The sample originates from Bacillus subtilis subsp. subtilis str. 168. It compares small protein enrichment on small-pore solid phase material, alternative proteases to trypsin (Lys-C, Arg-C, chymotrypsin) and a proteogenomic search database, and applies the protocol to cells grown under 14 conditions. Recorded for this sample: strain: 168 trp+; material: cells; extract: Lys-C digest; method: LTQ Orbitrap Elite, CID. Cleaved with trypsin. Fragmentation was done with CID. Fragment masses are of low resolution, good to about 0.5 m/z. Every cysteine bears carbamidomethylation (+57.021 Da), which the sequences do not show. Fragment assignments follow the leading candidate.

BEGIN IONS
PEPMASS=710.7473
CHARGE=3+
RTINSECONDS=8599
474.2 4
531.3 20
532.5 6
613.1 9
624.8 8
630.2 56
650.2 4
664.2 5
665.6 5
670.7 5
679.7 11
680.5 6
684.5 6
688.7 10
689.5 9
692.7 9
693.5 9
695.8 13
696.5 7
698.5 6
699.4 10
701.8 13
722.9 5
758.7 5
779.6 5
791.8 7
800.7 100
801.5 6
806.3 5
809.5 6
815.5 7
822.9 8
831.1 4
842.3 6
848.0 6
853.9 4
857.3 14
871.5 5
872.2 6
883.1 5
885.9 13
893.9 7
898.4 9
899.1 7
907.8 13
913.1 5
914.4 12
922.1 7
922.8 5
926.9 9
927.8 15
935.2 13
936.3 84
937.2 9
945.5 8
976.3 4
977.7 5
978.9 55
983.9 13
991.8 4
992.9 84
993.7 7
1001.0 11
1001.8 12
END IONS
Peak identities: 531.3: y5, 532.5: y5 isotope, 613.1: b10 2+, 630.2: y16 3+, 800.7: b13 2+, 831.1: y14 2+, 842.3: b7, 857.3: b14 2+, 907.8: b15 2+, 936.3: b16 2+, 992.9: b17 2+
Suggested sequence: LENLSERLIRLFDITGLK
Assignment confidence: probable
Mass error: -0.4 ppm | Share of listed intensity explained: 47% | Backbone bonds with an ion: 9 of 17 | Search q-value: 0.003 | Precursor neutral mass: 2129.220 Da | Order not shown by the fragments: L1-E2, N3-L4, S5-R7, L8-R10, L11-D13